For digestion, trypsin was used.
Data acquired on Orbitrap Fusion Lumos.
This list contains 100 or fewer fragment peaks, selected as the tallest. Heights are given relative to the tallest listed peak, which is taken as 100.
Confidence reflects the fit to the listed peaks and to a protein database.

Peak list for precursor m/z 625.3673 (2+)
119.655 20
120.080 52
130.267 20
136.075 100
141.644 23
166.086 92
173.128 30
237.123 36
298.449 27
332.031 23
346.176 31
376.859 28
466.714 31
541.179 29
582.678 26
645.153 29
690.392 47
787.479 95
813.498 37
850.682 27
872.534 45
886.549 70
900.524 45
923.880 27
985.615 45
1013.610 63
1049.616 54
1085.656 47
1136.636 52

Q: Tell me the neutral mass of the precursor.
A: That works out to 1248.720 Da: (m/z − 1.00728) × 2.

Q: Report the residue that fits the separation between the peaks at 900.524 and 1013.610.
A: A gap of 113.086 fits leucine or isoleucine (L/I), residue mass 113.084.

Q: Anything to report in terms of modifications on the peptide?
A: No modifications to list.

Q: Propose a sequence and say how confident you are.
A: LSYVARPILAF (near certain)

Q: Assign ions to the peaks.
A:
136.08 → immonium Y
787.48 → y7
166.09 → y1
886.55 → y8
1013.61 → b9
1049.62 → y9
120.08 → immonium F
1136.64 → y10
690.39 → b6
900.52 → b8
872.53 → a8
985.62 → a9
237.12 → y2
346.18 → b3-18
173.13 → a2

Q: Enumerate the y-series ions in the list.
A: y1, y2, y7, y8, y9 and y10.

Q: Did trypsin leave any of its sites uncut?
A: Zero missed sites.